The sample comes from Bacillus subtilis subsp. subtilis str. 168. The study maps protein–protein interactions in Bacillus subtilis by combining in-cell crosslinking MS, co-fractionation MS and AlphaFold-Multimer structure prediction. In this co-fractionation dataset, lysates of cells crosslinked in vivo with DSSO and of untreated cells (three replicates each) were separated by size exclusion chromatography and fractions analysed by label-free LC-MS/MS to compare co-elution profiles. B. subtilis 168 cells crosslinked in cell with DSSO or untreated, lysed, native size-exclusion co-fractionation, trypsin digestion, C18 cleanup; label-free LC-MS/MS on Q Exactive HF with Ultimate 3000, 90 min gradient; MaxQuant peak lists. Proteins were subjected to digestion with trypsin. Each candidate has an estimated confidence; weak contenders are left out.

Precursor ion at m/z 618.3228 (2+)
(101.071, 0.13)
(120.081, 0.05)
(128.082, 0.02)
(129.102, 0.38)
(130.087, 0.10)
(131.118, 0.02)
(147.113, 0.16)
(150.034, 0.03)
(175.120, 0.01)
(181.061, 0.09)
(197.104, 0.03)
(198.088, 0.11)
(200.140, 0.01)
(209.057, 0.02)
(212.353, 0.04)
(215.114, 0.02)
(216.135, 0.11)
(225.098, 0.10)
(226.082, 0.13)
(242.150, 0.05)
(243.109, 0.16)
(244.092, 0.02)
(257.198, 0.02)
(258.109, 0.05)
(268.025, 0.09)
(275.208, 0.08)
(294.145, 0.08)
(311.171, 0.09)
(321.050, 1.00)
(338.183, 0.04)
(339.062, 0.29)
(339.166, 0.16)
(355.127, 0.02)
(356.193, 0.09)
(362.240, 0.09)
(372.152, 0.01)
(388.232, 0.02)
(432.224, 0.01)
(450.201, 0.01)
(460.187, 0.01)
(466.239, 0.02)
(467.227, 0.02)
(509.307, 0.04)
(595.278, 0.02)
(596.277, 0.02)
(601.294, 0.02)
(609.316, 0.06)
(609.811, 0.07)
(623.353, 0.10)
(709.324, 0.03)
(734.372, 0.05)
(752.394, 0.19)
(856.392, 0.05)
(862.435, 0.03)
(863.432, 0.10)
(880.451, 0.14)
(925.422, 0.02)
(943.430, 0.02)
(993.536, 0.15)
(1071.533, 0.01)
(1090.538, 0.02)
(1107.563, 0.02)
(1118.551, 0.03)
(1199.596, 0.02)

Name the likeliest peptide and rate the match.
QNLQENFSKK (confidence 0.99)

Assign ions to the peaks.
147.113 -> y1 | 275.208 -> y2 | 362.240 -> y3 | 509.307 -> y4 | 623.353 -> y5 | 752.394 -> y6 | 880.451 -> y7 | 993.536 -> y8 | 243.109 -> b2 | 356.193 -> b3 | 129.102 -> y1-H2O | 130.087 -> y1-NH3 | 257.198 -> y2-H2O | 862.435 -> y7-H2O | 863.432 -> y7-NH3 | 225.098 -> b2-H2O | 226.082 -> b2-NH3 | 338.183 -> b3-H2O | 339.166 -> b3-NH3 | 466.239 -> b4-H2O | 467.227 -> b4-NH3 | 595.278 -> b5-H2O | 709.324 -> b6-H2O | 856.392 -> b7-H2O | 943.430 -> b8-H2O | 101.071 -> a1 | 215.114 -> a2 | 609.316 -> p-H2O++ | 609.811 -> p-NH3++ | 216.135 -> internal-SK | 242.150 -> internal-LQ | 244.092 -> internal-EN | 258.109 -> internal-QE | 372.152 -> internal-QEN | 120.081 -> immonium F

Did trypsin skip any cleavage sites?
Uncut after K9; total 1.